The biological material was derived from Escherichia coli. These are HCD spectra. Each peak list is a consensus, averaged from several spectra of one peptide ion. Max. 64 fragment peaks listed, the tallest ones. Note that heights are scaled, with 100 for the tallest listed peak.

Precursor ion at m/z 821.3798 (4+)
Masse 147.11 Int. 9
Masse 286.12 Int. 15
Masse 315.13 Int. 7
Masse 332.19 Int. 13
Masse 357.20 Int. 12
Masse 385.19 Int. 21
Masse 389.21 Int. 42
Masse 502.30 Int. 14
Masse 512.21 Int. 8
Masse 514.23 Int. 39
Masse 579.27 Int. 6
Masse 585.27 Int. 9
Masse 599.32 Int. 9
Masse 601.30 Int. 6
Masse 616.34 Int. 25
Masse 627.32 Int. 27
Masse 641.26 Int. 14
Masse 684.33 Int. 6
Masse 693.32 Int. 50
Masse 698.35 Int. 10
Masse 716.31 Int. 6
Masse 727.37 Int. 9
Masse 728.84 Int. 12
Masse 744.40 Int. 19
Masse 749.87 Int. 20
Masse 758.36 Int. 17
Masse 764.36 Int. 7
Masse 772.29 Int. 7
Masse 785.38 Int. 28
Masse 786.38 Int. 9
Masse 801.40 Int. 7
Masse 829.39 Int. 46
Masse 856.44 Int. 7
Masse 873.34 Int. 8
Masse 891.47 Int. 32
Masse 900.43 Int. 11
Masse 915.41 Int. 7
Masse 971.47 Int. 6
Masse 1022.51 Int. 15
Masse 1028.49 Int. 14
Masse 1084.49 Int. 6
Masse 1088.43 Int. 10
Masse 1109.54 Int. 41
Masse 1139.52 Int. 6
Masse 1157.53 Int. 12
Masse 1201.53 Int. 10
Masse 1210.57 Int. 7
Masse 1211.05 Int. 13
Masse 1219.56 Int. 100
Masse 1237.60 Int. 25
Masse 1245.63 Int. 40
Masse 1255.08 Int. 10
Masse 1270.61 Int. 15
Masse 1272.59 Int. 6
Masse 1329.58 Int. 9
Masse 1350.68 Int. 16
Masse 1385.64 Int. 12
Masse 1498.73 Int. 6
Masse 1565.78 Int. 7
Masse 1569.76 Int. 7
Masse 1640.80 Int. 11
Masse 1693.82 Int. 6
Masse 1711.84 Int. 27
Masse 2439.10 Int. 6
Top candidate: PMGVEIMAPPGM[Oxidation]EEMTSQLQSMFQNLGGQK
Match probability: 0.75
Competing matches: PMGVEIMAPPGMEEM[Oxidation]TSQLQSMFQNLGGQK (0.25)
The fragments leave the site open.
Organism: Escherichia coli
Fragment matches (first sequence): b8 829.39; y4 389.21; y10 1109.54; b5 514.23; y8 891.47; b6 627.32; y6 616.34; y11 1237.60; b4 385.19; y7 744.40; b7 758.36; y12 1350.68; y9 1022.51; b3 286.12; y5 502.30; y3 332.19; a4 357.20; y7-17 727.37; y1 147.11; y6-17 599.32; y28(4+) 764.36; a8 801.40; y14 1565.78